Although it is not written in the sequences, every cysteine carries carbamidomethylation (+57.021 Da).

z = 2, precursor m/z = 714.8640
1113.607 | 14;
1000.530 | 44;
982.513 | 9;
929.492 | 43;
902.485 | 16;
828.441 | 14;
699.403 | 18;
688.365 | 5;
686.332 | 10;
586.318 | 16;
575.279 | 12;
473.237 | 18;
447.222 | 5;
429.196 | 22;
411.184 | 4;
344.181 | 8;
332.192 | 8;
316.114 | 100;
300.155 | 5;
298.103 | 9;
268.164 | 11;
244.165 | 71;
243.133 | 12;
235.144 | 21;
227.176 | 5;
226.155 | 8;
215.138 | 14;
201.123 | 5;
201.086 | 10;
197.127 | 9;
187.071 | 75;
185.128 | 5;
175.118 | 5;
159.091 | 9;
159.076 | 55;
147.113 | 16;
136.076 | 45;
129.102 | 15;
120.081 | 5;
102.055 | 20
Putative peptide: DAELATELLNDPK
P(correct): 99%
Next best: n/a
Matched intensity: 78%
Bond coverage: 10 of 12
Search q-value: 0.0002
Precursor neutral mass: 1427.713 Da
Residues whose order the peaks leave open: D1-A2, N10-D11
Fragment matches:
b3 316.114
b2 187.071
y2 244.165
a2 159.076
y9 1000.530
y8 929.492
b4 429.196
imm E 102.055
y4 473.237
y6 699.403
y5 586.318
y1 147.113
y1-H2O 129.102
y7 828.441
y10 1113.607
internal-EL-CO 215.138
internal-EL 243.133
internal-AE 201.086
b3-H2O 298.103
y9-H2O 982.513
internal-TEL 344.181
y2-H2O 226.155
internal-LA 185.128
internal-LL 227.176
b4-H2O 411.184

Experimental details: The proteins underwent trypsin digestion. Peptides were fragmented with HCD and the spectra were recorded on Q Exactive HF.